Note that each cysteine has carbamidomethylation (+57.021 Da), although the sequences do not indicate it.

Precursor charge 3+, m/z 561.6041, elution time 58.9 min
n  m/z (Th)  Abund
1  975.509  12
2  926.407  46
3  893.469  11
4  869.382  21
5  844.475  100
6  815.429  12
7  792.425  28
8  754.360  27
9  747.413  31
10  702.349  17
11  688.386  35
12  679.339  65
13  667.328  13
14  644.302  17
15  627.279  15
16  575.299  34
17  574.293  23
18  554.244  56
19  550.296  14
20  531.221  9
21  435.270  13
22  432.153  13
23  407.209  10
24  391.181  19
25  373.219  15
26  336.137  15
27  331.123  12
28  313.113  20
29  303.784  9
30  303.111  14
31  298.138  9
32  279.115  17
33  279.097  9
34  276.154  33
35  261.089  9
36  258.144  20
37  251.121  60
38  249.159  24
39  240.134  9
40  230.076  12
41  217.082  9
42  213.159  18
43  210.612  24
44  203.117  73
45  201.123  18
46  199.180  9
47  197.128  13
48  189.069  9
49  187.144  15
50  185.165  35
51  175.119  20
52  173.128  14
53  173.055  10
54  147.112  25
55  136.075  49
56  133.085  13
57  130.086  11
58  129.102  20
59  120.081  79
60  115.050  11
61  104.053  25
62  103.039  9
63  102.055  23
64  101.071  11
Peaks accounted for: Imm-E at 102.055; Imm-M at 104.053; y1-H2O at 129.102; y1-NH3 at 130.086; Imm-Y at 136.075; y1 at 147.112; a2 at 185.165; b2 at 213.159; y2-H2O at 258.144; y2 at 276.154; int. NGM at 303.111; y3 at 391.181; int. NGME at 432.153; y4 at 554.244; b6-NH3 at 627.279; b6 at 644.302; y5 at 667.328; y6 at 754.360; y7 at 869.382; y8 at 926.407
Best hit: VLNGMEIGDSLYDEK (99%)
Mods: none; Molecular formula: C72H115N17O27S; Bonds covered: 10 of 14; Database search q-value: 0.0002; Protein: Phosphoglycerate kinase (LOC116299999, A0A6P8IBD6); Measured neutral mass: 1681.790 Da

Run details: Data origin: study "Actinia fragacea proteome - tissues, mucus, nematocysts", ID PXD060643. The sample material stems from Actinia fragacea. Digestion of the proteins employed trypsin. Run on Q Exactive HF.